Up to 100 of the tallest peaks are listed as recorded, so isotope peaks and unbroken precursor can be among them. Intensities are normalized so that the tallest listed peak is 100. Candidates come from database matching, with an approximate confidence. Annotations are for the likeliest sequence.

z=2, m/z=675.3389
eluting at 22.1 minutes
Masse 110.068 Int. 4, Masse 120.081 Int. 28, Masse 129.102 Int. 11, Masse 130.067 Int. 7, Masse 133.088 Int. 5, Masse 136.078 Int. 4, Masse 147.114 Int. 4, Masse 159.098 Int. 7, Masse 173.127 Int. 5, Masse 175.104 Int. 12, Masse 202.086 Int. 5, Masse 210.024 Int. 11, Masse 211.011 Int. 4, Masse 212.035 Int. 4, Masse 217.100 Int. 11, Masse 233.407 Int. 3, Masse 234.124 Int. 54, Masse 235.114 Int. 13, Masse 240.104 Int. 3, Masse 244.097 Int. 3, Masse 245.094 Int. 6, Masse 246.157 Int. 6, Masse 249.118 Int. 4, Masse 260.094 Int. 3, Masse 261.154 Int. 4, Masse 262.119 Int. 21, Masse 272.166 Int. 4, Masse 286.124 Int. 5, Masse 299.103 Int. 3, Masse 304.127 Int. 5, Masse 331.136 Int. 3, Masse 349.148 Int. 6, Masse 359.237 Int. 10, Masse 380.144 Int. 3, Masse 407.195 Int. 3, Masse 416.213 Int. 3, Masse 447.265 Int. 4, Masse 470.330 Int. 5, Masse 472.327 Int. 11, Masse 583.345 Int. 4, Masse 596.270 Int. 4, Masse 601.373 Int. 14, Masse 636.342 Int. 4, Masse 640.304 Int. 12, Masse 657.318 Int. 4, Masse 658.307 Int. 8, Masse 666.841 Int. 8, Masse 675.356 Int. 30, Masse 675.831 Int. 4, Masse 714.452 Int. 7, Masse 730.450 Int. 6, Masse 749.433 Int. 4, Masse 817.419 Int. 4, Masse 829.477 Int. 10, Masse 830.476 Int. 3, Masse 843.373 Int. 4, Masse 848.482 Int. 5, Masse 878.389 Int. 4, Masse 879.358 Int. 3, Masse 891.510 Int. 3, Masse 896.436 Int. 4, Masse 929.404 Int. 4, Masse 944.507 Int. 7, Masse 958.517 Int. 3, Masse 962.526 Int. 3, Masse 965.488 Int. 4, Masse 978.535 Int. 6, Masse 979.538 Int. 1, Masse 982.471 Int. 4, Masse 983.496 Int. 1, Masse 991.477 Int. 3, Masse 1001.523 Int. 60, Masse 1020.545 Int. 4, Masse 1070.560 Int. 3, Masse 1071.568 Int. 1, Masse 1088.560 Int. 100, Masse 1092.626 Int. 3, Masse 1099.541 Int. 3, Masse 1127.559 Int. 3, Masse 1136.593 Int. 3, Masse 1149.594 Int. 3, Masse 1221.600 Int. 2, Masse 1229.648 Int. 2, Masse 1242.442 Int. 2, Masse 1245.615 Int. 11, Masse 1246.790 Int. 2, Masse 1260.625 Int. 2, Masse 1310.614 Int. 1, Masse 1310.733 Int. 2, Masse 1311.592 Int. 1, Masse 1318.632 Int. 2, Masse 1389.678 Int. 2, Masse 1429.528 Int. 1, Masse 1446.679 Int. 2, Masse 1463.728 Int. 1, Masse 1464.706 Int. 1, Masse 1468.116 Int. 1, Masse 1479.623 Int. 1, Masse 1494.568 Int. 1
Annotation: 246.157 y2 +AR, 359.237 y3 +I, 472.327 y4 +I, 601.373 y5 +E, 714.452 y6 +L, 829.477 y7 +D, 944.507 y8 +D, 1001.523 y9 +G, 1088.560 y10 +S, 262.119 b2 +NF, 349.148 b3 +S, 583.345 y5-H2O, 1070.560 y10-H2O, 245.094 b2-NH3, 331.136 b3-H2O, 234.124 a2, 120.081 imm. F, 830.476 y7 M+1, 1071.568 y10-H2O M+1
Putative IDs:
1. NFSGDDLEIIAR: almost certain, 99%
Mods: none; Precursor error: +0.7 ppm

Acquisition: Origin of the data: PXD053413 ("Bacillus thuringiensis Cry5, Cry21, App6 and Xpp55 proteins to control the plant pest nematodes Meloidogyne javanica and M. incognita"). Source organism: Bacillus thuringiensis. Protease for the digest: trypsin. Instrument = TripleTOF 6600.